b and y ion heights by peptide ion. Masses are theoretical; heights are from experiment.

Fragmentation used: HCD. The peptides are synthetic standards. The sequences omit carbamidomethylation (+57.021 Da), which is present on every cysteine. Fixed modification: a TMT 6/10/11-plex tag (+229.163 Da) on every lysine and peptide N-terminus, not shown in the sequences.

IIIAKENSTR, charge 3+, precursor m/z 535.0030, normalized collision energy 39
'630.8773': 100.0 (y9^2)
'175.1190': 98.0 (y1)
'343.2543': 72.0 (b1)
'456.3383': 57.0 (b2)
'563.8837': 52.0 (b6^2)
'499.3623': 47.0 (b5^2)
'620.9051': 44.0 (b7^2)
'714.9449': 38.0 (b9^2)
'477.2416': 36.0 (y4)
'574.3353': 34.0 (y8^2)
'569.4224': 27.0 (b3)
'664.4211': 27.0 (b8^2)
'517.7932': 22.0 (y7^2)
'640.4595': 15.0 (b4)
'276.1666': 11.0 (y2)
'1034.5792': 11.0 (y7)
'606.2842': 9.0 (y5)
'482.2747': 7.0 (y6^2)
'363.1987': 6.0 (y3)
'1147.6632': 5.0 (y8)
'963.5421': 3.0 (y6)

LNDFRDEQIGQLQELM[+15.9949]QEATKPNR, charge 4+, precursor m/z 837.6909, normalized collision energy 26
'572.3242': 100.0 (b3)
'926.1465': 77.8 (y21^3)
'495.7639': 11.1 (b6^2)
'560.2852': 11.1 (b7^2)

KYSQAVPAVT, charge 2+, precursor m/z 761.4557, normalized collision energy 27
'568.3474': 100.0 (b6^2)
'1135.6876': 44.0 (b6)
'652.3923': 43.0 (b8^2)
'701.9266': 36.0 (b9^2)
'518.8132': 27.0 (b5^2)
'387.2238': 24.0 (y4)
'1036.6191': 12.0 (b5)
'219.1339': 4.0 (y2)
'616.8738': 4.0 (b7^2)
'965.5820': 3.0 (b4)
'1303.7775': 2.0 (b8)
'486.2922': 1.0 (y5)
'587.4281': 1.0 (b1)

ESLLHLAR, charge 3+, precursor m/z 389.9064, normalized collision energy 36
'446.2448': 100.0 (b2)
'559.3289': 66.0 (b3)
'175.1190': 44.0 (y1)
'496.2990': 43.0 (y4)
'248.6532': 32.0 (y4^2)
'246.1561': 27.0 (y2)
'672.4130': 22.0 (b4)
'497.3002': 12.0 (b7^2)
'609.3831': 8.0 (y5)
'809.4992': 3.0 (y7)

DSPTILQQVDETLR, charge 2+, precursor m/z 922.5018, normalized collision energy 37
'518.2933': 100.0 (y4)
'345.1971': 94.0 (b1)
'743.4137': 65.0 (b5)
'432.2292': 57.0 (b2)
'175.1190': 53.0 (y1)
'630.3297': 45.0 (b4)
'856.4977': 41.0 (b6)
'1499.8064': 38.0 (y13)
'1412.7744': 34.0 (y12)
'389.2507': 28.0 (y3)
'1101.5898': 28.0 (y9)
'984.5563': 24.0 (b7)
'988.5058': 18.0 (y8)
'633.3203': 13.0 (y5)
'1112.6149': 13.0 (b8)
'1326.7102': 13.0 (b10)
'860.4472': 12.0 (y7)
'288.2030': 10.0 (y2)
'732.3887': 10.0 (y6)
'1214.6740': 10.0 (y10)
'1315.7216': 7.0 (y11)
'1455.7528': 7.0 (b11)
'1211.6833': 5.0 (b9)
'1669.8846': 5.0 (b13)
'529.2819': 4.0 (b3)
'1556.8005': 2.0 (b12)
'706.8908': 1.0 (y12^2)

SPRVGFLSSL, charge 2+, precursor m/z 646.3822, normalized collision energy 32
'580.8349': 100.0 (b9^2)
'317.2022': 65.0 (b1)
'537.3189': 55.0 (b8^2)
'219.1339': 52.0 (y2)
'975.5622': 46.0 (y9)
'493.8029': 36.0 (b7^2)
'306.1660': 23.0 (y3)
'132.1019': 17.0 (y1)
'437.2608': 17.0 (b6^2)
'986.5984': 16.0 (b7)
'1073.6305': 9.0 (b8)
'363.7266': 7.0 (b5^2)
'419.2500': 5.0 (y4)
'570.3561': 5.0 (b3)
'873.5144': 5.0 (b6)
'722.4083': 3.0 (y7)

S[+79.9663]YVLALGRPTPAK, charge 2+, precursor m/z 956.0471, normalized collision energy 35
'955.5886': 100.0 (y7)
'376.2757': 36.0 (y1)
'898.5671': 11.0 (y6)
'544.3656': 10.0 (y3)
'742.4661': 8.0 (y5)
'1252.7938': 5.0 (y10)
'1139.7098': 4.0 (y9)
'397.1686': 3.0 (b1)
'757.9664': 3.0 (y12^2)
'1068.6727': 3.0 (y8)
'1351.8623': 2.0 (y11)
'1514.9257': 2.0 (y12)
'626.9006': 1.0 (y10^2)
'772.3844': 1.0 (b4)

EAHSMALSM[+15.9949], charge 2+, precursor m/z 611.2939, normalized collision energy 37
'327.6741': 100.0 (b4^2)
'428.7129': 68.0 (b6^2)
'393.1943': 43.0 (b5^2)
'253.0853': 36.0 (y2)
'654.3409': 34.0 (b4)
'856.4185': 32.0 (b6)
'166.0532': 27.0 (y1)
'567.3088': 26.0 (b3)
'785.3813': 25.0 (b5)
'430.2499': 20.0 (b2)
'359.2128': 8.0 (b1)
'969.5025': 5.0 (b7)
'366.1693': 3.0 (y3)
'485.2549': 2.0 (b7^2)
'528.7709': 2.0 (b8^2)

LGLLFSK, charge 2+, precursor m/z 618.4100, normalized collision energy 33
'610.3762': 100.0 (y3)
'343.2543': 91.0 (b1)
'893.5658': 78.0 (y6)
'723.4603': 74.0 (y4)
'513.3598': 70.0 (b3)
'626.4438': 66.0 (b4)
'463.3078': 50.0 (y2)
'400.2757': 40.0 (b2)
'376.2757': 37.0 (y1)
'773.5123': 30.0 (b5)
'836.5443': 18.0 (y5)
'860.5443': 11.0 (b6)

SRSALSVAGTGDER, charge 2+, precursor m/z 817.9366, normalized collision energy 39
'304.1616': 100.0 (y2)
'175.1190': 35.0 (y1)
'1331.7117': 25.0 (b12)
'666.3595': 14.0 (b12^2)
'730.8807': 9.0 (b13^2)
'1162.5698': 5.0 (y12)
'317.2022': 4.0 (b1)
'473.3033': 4.0 (b2)
'465.7821': 3.0 (b7^2)
'501.3007': 3.0 (b8^2)
'529.8114': 3.0 (b9^2)
'705.3162': 3.0 (y7)
'930.5570': 3.0 (b7)
'1001.5941': 3.0 (b8)
'1075.5378': 3.0 (y11)
'560.3354': 2.0 (b3)
'831.4886': 2.0 (b6)
'891.4166': 2.0 (y9)